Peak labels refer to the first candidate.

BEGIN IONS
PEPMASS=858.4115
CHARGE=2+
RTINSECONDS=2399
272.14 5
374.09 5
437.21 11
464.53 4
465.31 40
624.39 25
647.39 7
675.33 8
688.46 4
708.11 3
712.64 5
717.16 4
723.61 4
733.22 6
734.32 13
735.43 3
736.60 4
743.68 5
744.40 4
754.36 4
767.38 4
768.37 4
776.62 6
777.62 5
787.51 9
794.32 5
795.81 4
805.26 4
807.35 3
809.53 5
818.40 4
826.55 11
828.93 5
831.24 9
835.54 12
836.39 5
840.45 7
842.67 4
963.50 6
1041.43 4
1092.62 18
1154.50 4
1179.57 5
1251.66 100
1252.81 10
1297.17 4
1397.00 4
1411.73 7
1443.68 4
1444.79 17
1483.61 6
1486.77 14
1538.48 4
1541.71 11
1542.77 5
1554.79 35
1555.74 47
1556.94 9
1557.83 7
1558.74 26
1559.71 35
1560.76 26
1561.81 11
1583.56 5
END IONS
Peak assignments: {"437.21": "a1", "465.31": "b1", "624.39": "y5", "647.39": "a3", "675.33": "b3", "835.54": "b4", "836.39": "b4 13C", "963.50": "b5", "1041.43": "y8", "1092.62": "b6", "1154.50": "y9", "1179.57": "b7", "1251.66": "y10", "1252.81": "y10 13C", "1541.71": "b10", "1542.77": "b10 13C"}
Best match: [+304.2071]-C[+57.0215]PLC[+57.0215]QESNFTR - 0.99
Modified residues: a TMTpro tag on the N-terminus, carbamidomethylation on C1 and carbamidomethylation on C4
Elemental formula: C65[13C]7H115N19[15N]2O23S2
Calculated monoisotopic mass: 1714.8092 Da
Mass error: -0.4 ppm
Intensity explained: 39%
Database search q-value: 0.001
From protein: E3 ubiquitin-protein ligase RNF138 (RNF138, Q8WVD3)
Protein positions: 159-169
Taxon: Homo sapiens
Measured neutral mass: 1714.808 Da
Stretches of unproven order: N8-T10

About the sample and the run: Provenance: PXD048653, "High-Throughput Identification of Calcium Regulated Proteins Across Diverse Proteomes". This one is from Homo sapiens. Sample conditions: strain: HEK293T; material: cell lysate, soluble fraction after heating; treatment: thermal gradient 42-62 °C (PISA); fraction: 2. The protease used was trypsin. Measured on Orbitrap Eclipse (CID). Fragment tolerance: 0.5 m/z.